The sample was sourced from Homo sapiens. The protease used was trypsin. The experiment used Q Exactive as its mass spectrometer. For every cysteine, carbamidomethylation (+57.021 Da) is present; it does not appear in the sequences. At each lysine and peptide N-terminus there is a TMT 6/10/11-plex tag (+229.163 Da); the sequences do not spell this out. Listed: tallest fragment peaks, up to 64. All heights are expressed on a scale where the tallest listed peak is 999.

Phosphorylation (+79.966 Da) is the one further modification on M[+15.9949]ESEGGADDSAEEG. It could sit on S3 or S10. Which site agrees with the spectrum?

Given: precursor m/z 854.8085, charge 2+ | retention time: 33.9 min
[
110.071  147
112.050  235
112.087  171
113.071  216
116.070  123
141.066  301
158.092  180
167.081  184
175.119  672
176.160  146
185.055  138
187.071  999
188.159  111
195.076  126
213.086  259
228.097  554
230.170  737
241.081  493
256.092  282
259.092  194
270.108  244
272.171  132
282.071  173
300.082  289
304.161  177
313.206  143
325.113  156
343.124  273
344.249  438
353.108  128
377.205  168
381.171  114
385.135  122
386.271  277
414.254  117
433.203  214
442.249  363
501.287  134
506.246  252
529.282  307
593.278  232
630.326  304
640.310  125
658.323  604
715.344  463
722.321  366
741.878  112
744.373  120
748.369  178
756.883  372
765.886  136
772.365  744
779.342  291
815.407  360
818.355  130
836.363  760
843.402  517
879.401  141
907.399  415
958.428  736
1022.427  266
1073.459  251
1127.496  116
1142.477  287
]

Looking at b4 at 722.321, b6 at 836.363 and b7 at 907.399, the match is with S10, not with S3. The peptide is M[+15.9949]ESEGGADDS[+79.9663]AEEG, with the modification on S10.

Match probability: 0.99
What each peak is:
187.071  y2-18
230.170  cleaved tag
377.205  b1
442.249  b2-64
506.246  b2
529.282  b3-64
593.278  b3
658.323  b4-64
715.344  b5-64
722.321  b4
772.365  b6-64
779.342  b5
818.355  b6-18
836.363  b6
843.402  b7-64
879.401  a7
907.399  b7
958.428  b8-64
1022.427  b8
1073.459  b9-64